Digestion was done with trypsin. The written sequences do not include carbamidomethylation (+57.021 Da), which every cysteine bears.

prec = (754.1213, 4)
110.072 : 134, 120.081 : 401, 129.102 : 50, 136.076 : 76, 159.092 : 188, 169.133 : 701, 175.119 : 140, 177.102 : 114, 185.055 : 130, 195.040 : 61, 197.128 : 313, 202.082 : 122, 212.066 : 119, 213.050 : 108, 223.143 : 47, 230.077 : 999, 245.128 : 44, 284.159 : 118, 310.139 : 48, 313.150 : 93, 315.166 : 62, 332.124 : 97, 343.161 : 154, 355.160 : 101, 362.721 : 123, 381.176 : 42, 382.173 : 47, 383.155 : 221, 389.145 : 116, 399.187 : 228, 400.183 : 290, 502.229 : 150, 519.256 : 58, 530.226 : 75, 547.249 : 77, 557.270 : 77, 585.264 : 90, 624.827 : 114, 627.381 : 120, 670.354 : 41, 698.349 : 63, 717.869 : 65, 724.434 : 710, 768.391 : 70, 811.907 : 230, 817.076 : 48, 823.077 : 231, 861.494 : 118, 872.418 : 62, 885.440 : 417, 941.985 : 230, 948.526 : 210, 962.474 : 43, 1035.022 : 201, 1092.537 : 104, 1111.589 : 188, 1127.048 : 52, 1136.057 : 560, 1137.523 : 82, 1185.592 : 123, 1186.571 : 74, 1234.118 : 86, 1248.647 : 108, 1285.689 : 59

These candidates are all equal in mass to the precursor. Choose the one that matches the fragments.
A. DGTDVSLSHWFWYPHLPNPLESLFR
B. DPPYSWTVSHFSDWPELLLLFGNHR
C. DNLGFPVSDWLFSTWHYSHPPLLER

C. b and y ions matched to peaks: 2 for A, 3 for B and 24 for C.

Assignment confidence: near certain
What each peak is:
| m/z | ion |
|---|---|
| 175.12 | y1 |
| 627.38 | y5 |
| 724.43 | y6 |
| 362.72 | y6^2 |
| 861.49 | y7 |
| 948.53 | y8 |
| 1111.59 | y9 |
| 1248.65 | y10 |
| 624.83 | y10^2 |
| 717.87 | y11^2 |
| 768.39 | y12^2 |
| 811.91 | y13^2 |
| 885.44 | y14^2 |
| 941.99 | y15^2 |
| 1035.02 | y16^2 |
| 1092.54 | y17^2 |
| 1136.06 | y18^2 |
| 1185.59 | y19^2 |
| 1234.12 | y20^2 |
| 823.08 | y20^3 |
| 230.08 | b2 |
| 343.16 | b3 |
| 400.18 | b4 |
| 547.25 | b5 |
| 1127.05 | y18-H2O^2 |
| 212.07 | b2-H2O |
| 213.05 | b2-NH3 |
| 382.17 | b4-H2O |
| 383.16 | b4-NH3 |
| 530.23 | b5-NH3 |
| 202.08 | a2 |
| 315.17 | a3 |
| 519.26 | a5 |
| 169.13 | int PV-CO |
| 197.13 | int PV |
| 245.13 | int FP |
| 284.16 | int PVS |
| 389.15 | int SDW |
| 399.19 | int PVSD |
| 502.23 | int SDWL |
| 585.26 | int PVSDW |
| 698.35 | int PVSDWL |
| 110.07 | immonium H |
| 120.08 | immonium F |
| 136.08 | immonium Y |
| 159.09 | immonium W |